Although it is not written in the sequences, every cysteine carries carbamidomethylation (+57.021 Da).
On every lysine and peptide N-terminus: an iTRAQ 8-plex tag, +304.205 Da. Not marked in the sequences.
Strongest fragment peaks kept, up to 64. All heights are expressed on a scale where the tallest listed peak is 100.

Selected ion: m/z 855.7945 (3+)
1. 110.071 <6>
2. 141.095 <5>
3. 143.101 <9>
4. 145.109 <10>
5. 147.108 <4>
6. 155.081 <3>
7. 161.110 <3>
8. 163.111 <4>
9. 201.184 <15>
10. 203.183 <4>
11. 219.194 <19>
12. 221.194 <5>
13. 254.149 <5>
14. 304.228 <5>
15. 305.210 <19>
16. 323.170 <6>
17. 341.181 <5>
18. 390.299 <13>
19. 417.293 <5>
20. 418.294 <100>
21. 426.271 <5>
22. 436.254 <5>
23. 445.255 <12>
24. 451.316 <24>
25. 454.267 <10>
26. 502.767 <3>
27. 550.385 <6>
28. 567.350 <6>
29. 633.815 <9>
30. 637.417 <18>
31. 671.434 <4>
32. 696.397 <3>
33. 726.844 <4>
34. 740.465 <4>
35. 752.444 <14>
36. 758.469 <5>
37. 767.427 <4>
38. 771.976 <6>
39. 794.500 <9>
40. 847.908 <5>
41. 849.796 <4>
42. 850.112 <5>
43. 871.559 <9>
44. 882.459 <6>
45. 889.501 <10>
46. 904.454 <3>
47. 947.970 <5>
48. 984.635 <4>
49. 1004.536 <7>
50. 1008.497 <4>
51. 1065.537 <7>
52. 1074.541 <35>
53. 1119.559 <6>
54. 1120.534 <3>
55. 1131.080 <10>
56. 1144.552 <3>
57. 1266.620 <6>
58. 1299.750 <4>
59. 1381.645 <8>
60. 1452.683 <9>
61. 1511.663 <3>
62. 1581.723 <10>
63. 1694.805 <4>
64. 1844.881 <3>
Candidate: LPGVSLIEADFDDHDSVK
Reliability: near certain
Competing matches: none
Mass error: +1.3 ppm; Explained intensity: 74%; Bonds covered: 15 of 17; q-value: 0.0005; Precursor neutral mass: 2564.362 Da; Stretches of unproven order: P2-V4
Identified fragments: y1 at 451.32, y2 at 550.39, y3 at 637.42, y4 at 752.44, y5 at 889.50, y5^2 at 445.26, y6 at 1004.54, y6^2 at 502.77, y7 at 1119.56, y8 at 1266.62, y8^2 at 633.82, y9 at 1381.65, y10 at 1452.68, y10^2 at 726.84, y11 at 1581.72, y12 at 1694.81, y12^2 at 847.91, y13^2 at 904.45, y14^2 at 947.97, y17^2 at 1074.54, b1 at 418.29, b4 at 671.43, b5 at 758.47, b6 at 871.56, b7 at 984.64, b10 at 1299.75, b16^2 at 1008.50, y5-18^2 at 436.25, y17-18^2 at 1065.54, b5-18 at 740.47, a1 at 390.30, prec-18^3 at 849.80, prec-17^3 at 850.11, internal-PG at 155.08, internal-PGV at 254.15, internal-PGVS at 341.18, internal-PGVSL at 454.27, internal-PGVSLI at 567.35, imm(H) at 110.07, cleaved tag at 305.21

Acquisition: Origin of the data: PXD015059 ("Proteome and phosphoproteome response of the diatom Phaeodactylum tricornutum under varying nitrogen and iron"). Organism(s): Phaeodactylum tricornutum. The protease here was trypsin. Source instrument: LTQ Orbitrap Velos.